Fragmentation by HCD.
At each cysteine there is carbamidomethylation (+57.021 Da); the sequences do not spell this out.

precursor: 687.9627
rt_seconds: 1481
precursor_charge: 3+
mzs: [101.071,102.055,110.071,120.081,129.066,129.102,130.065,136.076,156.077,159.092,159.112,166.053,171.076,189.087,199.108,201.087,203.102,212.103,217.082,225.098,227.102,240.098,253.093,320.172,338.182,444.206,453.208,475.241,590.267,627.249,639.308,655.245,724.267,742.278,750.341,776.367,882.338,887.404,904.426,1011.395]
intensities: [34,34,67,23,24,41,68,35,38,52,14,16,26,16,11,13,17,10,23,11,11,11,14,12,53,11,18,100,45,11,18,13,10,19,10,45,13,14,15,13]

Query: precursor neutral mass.
Result 2060.866 Da; calc: (m/z − 1.00728) × 3.

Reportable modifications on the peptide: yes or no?
No, there is none to report.

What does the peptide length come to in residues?
A total of 16 residues.

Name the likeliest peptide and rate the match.
1. TDWDHSWTEQSVDYRH: 99%

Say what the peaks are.
101.071: immonium Q, 102.055: immonium E, 110.071: immonium H, 136.076: immonium Y, 156.077: y1+, 159.092: immonium W, 189.087: a2+, 217.082: b2+, 225.098: internal HS, 253.093: internal DH, 320.172: internal YR, 444.206: y7-NH3++, 475.241: y3+, 590.267: y4+, 627.249: a5+, 655.245: b5+, 724.267: b6-H2O+, 742.278: b6+, 776.367: y6+, 887.404: y7-NH3+, 904.426: y7+, 1011.395: b8-H2O+

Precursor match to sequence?
Calc. m/z 687.9610, error +2.4 ppm.